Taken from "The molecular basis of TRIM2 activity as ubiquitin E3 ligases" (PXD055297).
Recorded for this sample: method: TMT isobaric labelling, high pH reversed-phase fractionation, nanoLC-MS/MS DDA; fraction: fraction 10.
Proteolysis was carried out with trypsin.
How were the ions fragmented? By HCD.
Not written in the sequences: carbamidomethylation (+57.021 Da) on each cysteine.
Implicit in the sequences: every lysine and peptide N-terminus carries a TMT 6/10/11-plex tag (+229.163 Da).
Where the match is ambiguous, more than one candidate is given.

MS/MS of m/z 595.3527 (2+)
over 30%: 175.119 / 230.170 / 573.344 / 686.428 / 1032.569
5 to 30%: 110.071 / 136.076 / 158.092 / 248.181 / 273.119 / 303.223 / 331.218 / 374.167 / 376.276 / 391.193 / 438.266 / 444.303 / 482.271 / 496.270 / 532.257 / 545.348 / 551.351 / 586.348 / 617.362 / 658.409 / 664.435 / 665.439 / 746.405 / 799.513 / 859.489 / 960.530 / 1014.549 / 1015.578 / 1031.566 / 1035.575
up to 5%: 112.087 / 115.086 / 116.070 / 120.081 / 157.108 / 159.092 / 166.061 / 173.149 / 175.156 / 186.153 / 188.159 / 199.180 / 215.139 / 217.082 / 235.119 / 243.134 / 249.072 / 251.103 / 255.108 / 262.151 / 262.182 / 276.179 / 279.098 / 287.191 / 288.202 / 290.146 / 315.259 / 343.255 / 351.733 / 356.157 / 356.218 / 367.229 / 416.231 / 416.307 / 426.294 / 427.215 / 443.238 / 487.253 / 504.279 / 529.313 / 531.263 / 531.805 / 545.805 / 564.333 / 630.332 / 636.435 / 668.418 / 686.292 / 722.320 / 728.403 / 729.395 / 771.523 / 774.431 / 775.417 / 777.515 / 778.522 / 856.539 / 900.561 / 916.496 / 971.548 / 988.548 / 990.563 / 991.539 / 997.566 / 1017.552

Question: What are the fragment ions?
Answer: y_1 175.119, b_3 573.344, b_4 686.428, intact tag 230.170, b_1 331.218, b_5 799.513, y_5 617.362, precursor-H2O^2 586.348, y_7 859.489, b_2 444.303, y_2-NH3 273.119, y_3-NH3 374.167, y_1-NH3 158.092, a_1 303.223, y_6 746.405, y_3 391.193, a_3 545.348, internal TD 217.082, y_4 504.279, b_6 900.561, internal IE 243.134, y_2 290.146, immonium R-NH3 112.087, a_2 416.307, internal IT 215.139, internal IEI 356.218, y_4-NH3 487.253, a_5 771.523, y_1-H2O 157.108, b_4-H2O 668.418, b_2-H2O 426.294

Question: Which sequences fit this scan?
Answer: TIEIITDR (99%)

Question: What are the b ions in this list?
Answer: b1, b2, b3, b4, b5 and b6.

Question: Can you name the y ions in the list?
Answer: y1, y2, y3, y4, y5, y6 and y7.

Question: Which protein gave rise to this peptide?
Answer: Heterogeneous nuclear ribonucleoproteins A2/B1 (HNRNPA2B1, P22626, Homo sapiens), residues 140 to 147 (not unique: other genes encoding it, 1).